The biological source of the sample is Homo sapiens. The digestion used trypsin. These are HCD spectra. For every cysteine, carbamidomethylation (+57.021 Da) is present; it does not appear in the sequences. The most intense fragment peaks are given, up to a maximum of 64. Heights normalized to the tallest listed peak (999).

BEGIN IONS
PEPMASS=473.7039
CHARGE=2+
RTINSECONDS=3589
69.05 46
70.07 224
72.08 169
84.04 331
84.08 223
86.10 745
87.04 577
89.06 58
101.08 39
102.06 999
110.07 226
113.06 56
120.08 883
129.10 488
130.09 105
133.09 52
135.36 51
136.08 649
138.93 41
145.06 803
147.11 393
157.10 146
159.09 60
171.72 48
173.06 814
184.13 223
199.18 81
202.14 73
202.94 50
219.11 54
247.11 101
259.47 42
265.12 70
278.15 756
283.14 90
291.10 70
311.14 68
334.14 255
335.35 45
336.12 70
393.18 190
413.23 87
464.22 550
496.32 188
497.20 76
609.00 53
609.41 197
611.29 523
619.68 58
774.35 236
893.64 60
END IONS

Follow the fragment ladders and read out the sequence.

Since the precursor at m/z 473.7039 has charge 2+, its neutral mass is 945.393 Da.

y-ion series, C-terminus onward, starting at 19.018 (water plus a proton):
y1 147.11: +128.09 = K
y2 278.15: +131.04 = M
y3 393.18: +115.03 = D
y4 464.22: +71.04 = A
y5 611.29: +147.07 = F
y6 774.35: +163.06 = Y
Intact peptide (MH+) less the final y ion: 172.05 = possibly D + G (order not shown)

b fragments, read from the N-terminus, starting with one proton (1.007):
b? 173.06: +172.05 = possibly D + G (order not shown)
b? 336.12: +163.06 = Y

Partial sequence: [gap 172.05]YFADMK.

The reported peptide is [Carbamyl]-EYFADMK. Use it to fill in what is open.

Gap 172.05 -> [Carbamyl]-E (172.048)
Peptide mass: 945.390 Da (calculated).

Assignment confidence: very high
Interpreted peaks: y1 = 147.11; y2 = 278.15; y3 = 393.18; y4 = 464.22; y5 = 611.29; y6 = 774.35; b1 = 173.06; b2 = 336.12; y1-H2O = 129.10; y1-NH3 = 130.09; a1 = 145.06; int. FA = 219.11; int. YF-CO = 283.14; int. YF = 311.14; int. FAD = 334.14; int. YFAD = 497.20; immonium E-H2O = 84.04; immonium K-NH3 = 84.08; immonium E = 102.06; immonium F = 120.08; immonium Y = 136.08